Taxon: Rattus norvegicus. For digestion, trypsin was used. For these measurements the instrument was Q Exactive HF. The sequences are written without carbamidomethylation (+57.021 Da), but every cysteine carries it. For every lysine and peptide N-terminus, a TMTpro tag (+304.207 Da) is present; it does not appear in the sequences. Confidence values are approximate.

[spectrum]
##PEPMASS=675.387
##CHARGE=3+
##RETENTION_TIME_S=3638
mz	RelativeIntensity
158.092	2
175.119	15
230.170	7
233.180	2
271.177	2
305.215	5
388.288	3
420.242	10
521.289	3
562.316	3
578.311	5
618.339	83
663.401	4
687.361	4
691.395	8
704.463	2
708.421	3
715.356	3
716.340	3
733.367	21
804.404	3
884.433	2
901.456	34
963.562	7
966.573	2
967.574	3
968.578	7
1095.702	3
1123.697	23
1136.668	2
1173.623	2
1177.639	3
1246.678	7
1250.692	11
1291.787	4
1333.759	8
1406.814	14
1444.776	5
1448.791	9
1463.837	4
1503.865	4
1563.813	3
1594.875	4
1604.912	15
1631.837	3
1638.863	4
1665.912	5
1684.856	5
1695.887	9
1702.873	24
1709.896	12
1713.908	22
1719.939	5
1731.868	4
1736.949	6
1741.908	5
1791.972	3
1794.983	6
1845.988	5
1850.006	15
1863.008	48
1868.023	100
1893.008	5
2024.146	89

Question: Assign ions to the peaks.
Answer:
175.12,y1
618.34,y6
733.37,y7
804.40,y8
901.46,y9
1333.76,y10
1503.87,y12
1604.91,y13
420.24,b1
521.29,b2
578.31,b3
691.40,b4
1123.70,b5
1291.79,b7
1406.81,b8
1463.84,b9
1594.88,b10
1665.91,b11
1736.95,b12
158.09,y1-17
271.18,y2-17
716.34,y7-17
884.43,y9-17
1719.94,b12-17
663.40,a4
1095.70,a5
2024.15,p
704.46,int. TGIK
305.22,whole tag

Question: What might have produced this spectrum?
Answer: DTGIKPAN(deam)GMAAIR
Estimated probability: 99%
Next best: none